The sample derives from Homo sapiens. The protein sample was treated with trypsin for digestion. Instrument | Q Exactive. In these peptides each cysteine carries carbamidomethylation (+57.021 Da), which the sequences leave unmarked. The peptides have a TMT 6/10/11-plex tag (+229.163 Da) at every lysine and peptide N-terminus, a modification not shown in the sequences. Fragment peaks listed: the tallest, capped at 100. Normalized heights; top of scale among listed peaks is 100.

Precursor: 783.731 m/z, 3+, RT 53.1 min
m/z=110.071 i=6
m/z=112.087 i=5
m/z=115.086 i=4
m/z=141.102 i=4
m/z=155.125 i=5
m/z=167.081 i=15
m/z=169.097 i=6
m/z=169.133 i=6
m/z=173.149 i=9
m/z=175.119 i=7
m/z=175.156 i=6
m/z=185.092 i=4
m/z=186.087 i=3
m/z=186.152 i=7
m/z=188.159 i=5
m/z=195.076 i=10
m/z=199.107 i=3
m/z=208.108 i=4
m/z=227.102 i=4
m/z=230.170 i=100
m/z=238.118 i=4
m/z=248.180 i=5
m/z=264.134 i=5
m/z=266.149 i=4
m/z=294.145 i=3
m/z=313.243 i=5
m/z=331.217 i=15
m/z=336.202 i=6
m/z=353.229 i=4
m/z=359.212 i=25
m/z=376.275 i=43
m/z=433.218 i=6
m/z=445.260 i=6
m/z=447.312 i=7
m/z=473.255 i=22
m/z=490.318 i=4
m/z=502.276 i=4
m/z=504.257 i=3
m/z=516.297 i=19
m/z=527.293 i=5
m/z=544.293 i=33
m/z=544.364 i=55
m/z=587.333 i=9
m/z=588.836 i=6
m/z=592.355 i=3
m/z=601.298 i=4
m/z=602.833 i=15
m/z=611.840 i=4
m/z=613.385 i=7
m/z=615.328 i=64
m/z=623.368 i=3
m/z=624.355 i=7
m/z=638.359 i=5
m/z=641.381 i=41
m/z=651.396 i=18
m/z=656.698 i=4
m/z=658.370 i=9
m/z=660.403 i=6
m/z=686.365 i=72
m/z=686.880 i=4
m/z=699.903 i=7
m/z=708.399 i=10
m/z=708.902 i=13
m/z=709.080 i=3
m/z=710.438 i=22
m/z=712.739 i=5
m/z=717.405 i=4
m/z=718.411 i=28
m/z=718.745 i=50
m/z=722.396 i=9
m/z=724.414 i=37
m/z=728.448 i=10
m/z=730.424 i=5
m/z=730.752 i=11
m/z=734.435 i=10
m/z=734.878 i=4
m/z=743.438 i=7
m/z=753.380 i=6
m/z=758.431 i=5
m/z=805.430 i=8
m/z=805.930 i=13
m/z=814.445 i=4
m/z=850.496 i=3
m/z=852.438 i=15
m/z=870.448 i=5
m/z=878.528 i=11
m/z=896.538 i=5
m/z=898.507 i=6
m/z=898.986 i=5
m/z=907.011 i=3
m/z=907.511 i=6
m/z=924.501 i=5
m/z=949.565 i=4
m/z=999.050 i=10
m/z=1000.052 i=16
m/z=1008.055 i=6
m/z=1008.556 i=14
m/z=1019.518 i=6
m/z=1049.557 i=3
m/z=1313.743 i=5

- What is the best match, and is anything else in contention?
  {"ENAAAPS[Phospho]PVRAPAPS[Phospho]PAK": "high"}

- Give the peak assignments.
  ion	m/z
y1+	376.275
y2+	447.312
y3+	544.364
b1+	359.212
b2+	473.255
b3+	544.293
b4+	615.328
b5+	686.365
y4-H3PO4+	613.385
y5-H3PO4+	710.438
y7-H3PO4+	878.528
y8-H3PO4+	949.565
y11-H3PO4++	651.396
b7-H3PO4+	852.438
b10-H3PO4++	602.833
b11-H3PO4++	638.359
b12-H3PO4++	686.880
b13-H3PO4++	722.396
a1+	331.217
a2+	445.260
a3+	516.297
a4+	587.333
a5+	658.370
int. PAP	266.149
int. PVR	353.229
int. PVRAPA	592.355
immonium R-NH3	112.087
intact tag	230.170